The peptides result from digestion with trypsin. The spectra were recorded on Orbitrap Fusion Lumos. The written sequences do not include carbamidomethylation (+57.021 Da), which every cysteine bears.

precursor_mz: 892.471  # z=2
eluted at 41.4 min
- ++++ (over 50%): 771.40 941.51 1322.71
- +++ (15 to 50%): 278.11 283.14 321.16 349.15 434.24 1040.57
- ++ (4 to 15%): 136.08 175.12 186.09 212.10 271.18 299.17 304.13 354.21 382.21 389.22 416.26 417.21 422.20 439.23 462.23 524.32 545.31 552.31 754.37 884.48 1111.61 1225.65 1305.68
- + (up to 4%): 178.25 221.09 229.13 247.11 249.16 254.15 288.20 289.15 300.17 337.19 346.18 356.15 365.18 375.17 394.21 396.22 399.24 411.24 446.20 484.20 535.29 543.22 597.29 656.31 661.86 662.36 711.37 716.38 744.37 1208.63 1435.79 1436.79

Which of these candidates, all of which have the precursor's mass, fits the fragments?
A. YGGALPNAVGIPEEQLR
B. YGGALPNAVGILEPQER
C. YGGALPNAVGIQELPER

Candidate A. Matches (b and y ions) = 18 for A, 15 for B and 15 for C.

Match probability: 0.99
Fragment annotation:
| m/z | ion |
|---|---|
| 136.08 | imm. Y |
| 175.12 | y(1)+ |
| 186.09 | int. NA |
| 212.10 | int. PN |
| 221.09 | b(2)+ |
| 271.18 | y(2)-NH3+ |
| 278.11 | b(3)+ |
| 283.14 | int. PNA |
| 288.20 | y(2)+ |
| 299.17 | int. GGAL |
| 321.16 | a(4)+ |
| 349.15 | b(4)+ |
| 356.15 | int. PEE |
| 382.21 | int. PNAV |
| 396.22 | int. ALPN |
| 399.24 | y(3)-NH3+ |
| 416.26 | y(3)+ |
| 434.24 | a(5)+ |
| 439.23 | int. PNAVG |
| 462.23 | b(5)+ |
| 484.20 | int. PEEQ |
| 545.31 | y(4)+ |
| 552.31 | int. PNAVGI |
| 597.29 | int. PEEQL |
| 656.31 | b(7)-NH3+ |
| 661.86 | y(12)++ |
| 662.36 | y(12)++ 13C |
| 716.38 | a(8)+ |
| 744.37 | b(8)+ |
| 754.37 | y(6)-NH3+ |
| 771.40 | y(6)+ |
| 884.48 | y(7)+ |
| 941.51 | y(8)+ |
| 1040.57 | y(9)+ |
| 1111.61 | y(10)+ |
| 1208.63 | y(11)-NH3+ |
| 1225.65 | y(11)+ |
| 1305.68 | y(12)-NH3+ |
| 1322.71 | y(12)+ |
| 1435.79 | y(13)+ |
| 1436.79 | y(13)+ 13C |